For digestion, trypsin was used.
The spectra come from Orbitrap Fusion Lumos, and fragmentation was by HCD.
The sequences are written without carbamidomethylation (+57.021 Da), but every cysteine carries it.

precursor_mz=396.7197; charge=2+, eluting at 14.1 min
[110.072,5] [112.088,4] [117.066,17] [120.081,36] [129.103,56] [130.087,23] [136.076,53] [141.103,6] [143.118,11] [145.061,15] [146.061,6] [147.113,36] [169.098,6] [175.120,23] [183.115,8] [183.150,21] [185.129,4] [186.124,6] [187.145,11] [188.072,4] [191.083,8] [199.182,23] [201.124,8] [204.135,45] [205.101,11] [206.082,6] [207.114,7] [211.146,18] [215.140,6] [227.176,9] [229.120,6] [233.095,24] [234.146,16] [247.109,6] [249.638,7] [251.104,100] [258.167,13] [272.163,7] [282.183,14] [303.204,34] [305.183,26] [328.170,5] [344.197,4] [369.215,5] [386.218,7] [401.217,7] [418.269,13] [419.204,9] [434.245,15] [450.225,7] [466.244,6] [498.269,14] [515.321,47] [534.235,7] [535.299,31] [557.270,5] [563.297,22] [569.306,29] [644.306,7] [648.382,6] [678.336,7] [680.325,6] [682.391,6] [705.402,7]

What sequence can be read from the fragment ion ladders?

In neutral form, the 2+ precursor at m/z 396.7197 has a mass of 791.425 Da.

y ions: C-terminus first, starting mass water plus a proton (19.018):
y1 147.113: +128.095 = K
y2 204.135: +57.022 = G
y3 303.204: +99.069 = V
y4 434.245: +131.041 = M
y5 535.299: +101.054 = T
y6 648.382: +113.083 = L/I
y7 705.402: +57.020 = G
The gap from the last y ion to the whole peptide (MH+) is 87.03, which corresponds to S

For the matched peptide, SGLTMVGK, the calculated mass is 791.421 Da. The steps do not tell L from I, so the letters chosen there are not shown by the ladders.

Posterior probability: 99%
Annotated peaks: 129.103 y1-H2O, 204.135 y2, 147.113 y1, 303.204 y3, 535.299 y5, 130.087 y1-NH3, 117.066 a2, 434.245 y4, 145.061 b2, 705.402 y7, 272.163 internal GLT, 186.124 y2-H2O, 648.382 y6, 344.197 y7-H2O++